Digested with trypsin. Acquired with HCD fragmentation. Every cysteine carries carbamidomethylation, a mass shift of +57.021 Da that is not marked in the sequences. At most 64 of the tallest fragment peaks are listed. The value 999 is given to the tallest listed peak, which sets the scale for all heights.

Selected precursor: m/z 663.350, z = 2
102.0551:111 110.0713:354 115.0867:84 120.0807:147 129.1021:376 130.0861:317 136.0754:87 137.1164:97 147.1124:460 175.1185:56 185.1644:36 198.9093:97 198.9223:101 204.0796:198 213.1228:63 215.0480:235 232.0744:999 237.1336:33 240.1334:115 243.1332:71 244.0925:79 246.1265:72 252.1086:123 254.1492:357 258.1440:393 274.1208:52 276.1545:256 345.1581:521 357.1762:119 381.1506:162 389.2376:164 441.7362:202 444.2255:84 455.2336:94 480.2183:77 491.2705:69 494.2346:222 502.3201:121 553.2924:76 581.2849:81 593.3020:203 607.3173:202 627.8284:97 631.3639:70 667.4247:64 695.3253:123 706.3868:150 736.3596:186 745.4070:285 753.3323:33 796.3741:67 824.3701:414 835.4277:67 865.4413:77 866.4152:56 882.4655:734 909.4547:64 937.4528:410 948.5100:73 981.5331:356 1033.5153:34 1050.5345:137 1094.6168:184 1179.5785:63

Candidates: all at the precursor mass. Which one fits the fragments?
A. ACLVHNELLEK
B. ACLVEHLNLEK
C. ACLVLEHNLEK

A, peptide ACLVHNELLEK. b and y ions with a match: 21 for A, 15 for B and 15 for C.

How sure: fairly high, 90%
Fragment annotation: 102.0551 = imm E, 110.0713 = imm H, 129.1021 = y1-H2O, 130.0861 = y1-NH3, 147.1124 = y1, 204.0796 = a2, 232.0744 = b2, 237.1336 = internal VH, 243.1332 = internal EL, 244.0925 = internal NE, 246.1265 = internal CL-CO, 252.1086 = internal HN, 258.1440 = y2-H2O, 274.1208 = internal CL, 276.1545 = y2, 345.1581 = b3, 357.1762 = internal NEL, 381.1506 = internal HNE, 389.2376 = y3, 441.7362 = y7++, 444.2255 = b4, 480.2183 = internal VHNE, 491.2705 = y8++, 494.2346 = internal HNEL, 502.3201 = y4, 553.2924 = a5, 581.2849 = b5, 627.8284 = y10++, 631.3639 = y5, 695.3253 = b6, 745.4070 = y6, 796.3741 = a7, 824.3701 = b7, 865.4413 = y7-NH3, 882.4655 = y7, 909.4547 = a8, 937.4528 = b8, 981.5331 = y8, 1033.5153 = b9-NH3, 1050.5345 = b9, 1094.6168 = y9, 1179.5785 = b10